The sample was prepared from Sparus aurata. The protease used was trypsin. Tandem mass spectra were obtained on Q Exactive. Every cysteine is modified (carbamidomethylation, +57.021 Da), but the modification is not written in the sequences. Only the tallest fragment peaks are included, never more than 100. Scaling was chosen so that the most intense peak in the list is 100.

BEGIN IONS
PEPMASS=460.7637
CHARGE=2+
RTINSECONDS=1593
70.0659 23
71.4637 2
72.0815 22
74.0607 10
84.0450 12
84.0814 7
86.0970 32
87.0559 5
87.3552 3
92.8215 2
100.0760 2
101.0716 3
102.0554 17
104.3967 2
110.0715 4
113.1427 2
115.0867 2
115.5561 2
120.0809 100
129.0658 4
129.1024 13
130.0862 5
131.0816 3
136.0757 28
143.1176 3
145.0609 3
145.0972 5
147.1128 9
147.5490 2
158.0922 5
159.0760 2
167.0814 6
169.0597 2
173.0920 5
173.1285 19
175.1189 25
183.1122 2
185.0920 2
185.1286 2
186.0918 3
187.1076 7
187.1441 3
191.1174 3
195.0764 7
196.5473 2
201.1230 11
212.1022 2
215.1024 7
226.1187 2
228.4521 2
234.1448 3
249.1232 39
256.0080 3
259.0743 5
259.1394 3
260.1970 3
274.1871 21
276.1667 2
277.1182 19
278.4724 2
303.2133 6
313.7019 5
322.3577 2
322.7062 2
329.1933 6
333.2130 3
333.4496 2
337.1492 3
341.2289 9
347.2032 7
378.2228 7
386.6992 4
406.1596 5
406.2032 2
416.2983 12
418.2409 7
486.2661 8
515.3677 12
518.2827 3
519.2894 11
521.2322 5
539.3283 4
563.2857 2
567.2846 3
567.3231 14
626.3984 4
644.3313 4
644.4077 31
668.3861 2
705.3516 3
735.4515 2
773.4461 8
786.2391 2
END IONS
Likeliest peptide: FEEVLKR (confidence 99%)
Modified residues: none; Formula: C42H69N11O12; Precursor mass error: +0.1 ppm; Explained intensity: 50%; Cleavages seen: 6 of 6; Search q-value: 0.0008; Protein: creatine kinase (CKB, A0A671XBF3); Position in protein: 314-320; Protein's organism: Sparus aurata; Residues the ladder does not order: none
Fragment annotation: 175.1189 is y1 +R, 303.2133 is y2 +K, 416.2983 is y3 +L, 515.3677 is y4 +V, 644.4077 is y5 +E, 322.7062 is y5^2, 773.4461 is y6 +E, 277.1182 is b2 +FE, 406.1596 is b3 +E, 158.0922 is y1-17, 626.3984 is y5-18, 313.7019 is y5-18^2, 378.2228 is y6-18^2, 249.1232 is a2, 72.0815 is imm(V), 84.0450 is imm(E-18), 84.0814 is imm(K-17), 86.0970 is imm(L/I), 102.0554 is imm(E), 120.0809 is imm(F)
Probable co-eluting peptide: RLAPEYETAATR, 3+, precursor 459.91. Ions: 276.1667 is y2, 341.2289 is b3, 347.2032 is y3, 418.2409 is y4, 519.2894 is y5, 567.3231 is b5